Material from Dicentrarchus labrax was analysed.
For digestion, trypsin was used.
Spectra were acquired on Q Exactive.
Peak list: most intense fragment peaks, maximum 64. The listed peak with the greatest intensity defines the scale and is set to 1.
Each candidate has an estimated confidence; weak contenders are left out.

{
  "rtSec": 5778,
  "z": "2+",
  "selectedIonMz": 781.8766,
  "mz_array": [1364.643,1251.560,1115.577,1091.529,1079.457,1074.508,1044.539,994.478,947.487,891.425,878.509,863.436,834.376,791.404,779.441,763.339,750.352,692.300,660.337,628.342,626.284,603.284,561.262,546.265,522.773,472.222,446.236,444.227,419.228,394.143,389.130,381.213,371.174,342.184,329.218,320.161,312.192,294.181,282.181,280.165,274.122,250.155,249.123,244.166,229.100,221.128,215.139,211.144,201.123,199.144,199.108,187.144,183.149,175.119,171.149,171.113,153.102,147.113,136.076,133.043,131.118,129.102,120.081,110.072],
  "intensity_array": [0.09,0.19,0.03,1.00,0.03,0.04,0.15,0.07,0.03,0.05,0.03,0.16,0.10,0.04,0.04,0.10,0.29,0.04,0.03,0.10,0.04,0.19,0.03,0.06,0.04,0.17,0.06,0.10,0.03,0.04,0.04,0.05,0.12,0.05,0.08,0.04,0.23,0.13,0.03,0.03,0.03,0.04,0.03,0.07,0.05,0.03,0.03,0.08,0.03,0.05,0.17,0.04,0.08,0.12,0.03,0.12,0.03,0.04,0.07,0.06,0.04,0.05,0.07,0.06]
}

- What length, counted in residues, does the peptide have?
  14 residues in total.

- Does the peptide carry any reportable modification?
  Yes, specifically carbamidomethylation on C4.

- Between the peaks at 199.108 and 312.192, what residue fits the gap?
  Subtraction gives 113.084, which matches the residue mass of leucine or isoleucine (L/I) (113.084).

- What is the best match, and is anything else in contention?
  TPLC[+57.0215]PMLFGGGQER
Probability: 99%

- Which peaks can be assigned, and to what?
  immonium F	120.08
immonium C(cam)	133.04
a2	171.11
y1	175.12
internal PL-CO	183.15
b2	199.11
internal PL	211.14
internal PM	229.10
internal LC[+57.0215]	274.12
b3-H2O	294.18
b3	312.19
internal PML	342.18
internal PLC[+57.0215]	371.17
internal C[+57.0215]PM	389.13
a4	444.23
b4	472.22
y5	546.27
y6	603.28
y11²⁺	626.28
y7	750.35
y8	863.44
y9	994.48
b10	1074.51
y10	1091.53
y11	1251.56
y12	1364.64

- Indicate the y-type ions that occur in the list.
  y1, y5, y6, y7, y8, y9, y10, y11 and y12.

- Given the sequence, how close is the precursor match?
  Error in ppm: +0.3 (calculated m/z 781.8763).

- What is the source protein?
  Selenocysteine lyase (A0A8C4HXP0), residues 291 to 304; number of other genes with the same peptide: 2.